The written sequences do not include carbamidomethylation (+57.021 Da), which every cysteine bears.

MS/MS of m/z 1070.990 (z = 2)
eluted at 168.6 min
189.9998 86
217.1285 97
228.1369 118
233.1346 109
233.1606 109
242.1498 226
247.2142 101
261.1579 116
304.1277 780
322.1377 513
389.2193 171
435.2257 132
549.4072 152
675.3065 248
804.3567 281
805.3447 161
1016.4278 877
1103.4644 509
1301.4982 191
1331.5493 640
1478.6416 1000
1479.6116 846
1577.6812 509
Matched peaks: int. LQ 242.1498, int. FL 261.1579, b3-H2O 304.1277, b3 322.1377, int. FLQ 389.2193, b4 435.2257, y5 675.3065, y6 804.3567, y8 1016.4278, y9 1103.4644, y11 1331.5493, y12 1478.6416, y13 1577.6812
Peptide candidates: {"SSFLQVFNNSPDESSYYR isolated at M+1": 0.90}
Modifications: none
Chemical formula: C95H134N24O33
Theoretical neutral mass: 2138.9545 Da
Intensity explained: 75%
Protein match: Protein transport protein Sec23A (SEC23A, Q15436)
Location: 587-604
Species: Homo sapiens
Residues whose order the peaks leave open: S1-F3, P11-D12, S14-R18

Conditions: Sample origin: Homo sapiens. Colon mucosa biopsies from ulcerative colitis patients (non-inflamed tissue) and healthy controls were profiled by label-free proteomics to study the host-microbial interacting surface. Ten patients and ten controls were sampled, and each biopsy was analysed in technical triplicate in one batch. Conditions of this sample: material: colon mucosa biopsy (sigmoid); clinical group: healthy control; method: nanoLC C18, Q Exactive Plus, positive DDA, label-free. The sample was digested using trypsin. Ion dissociation was performed by HCD.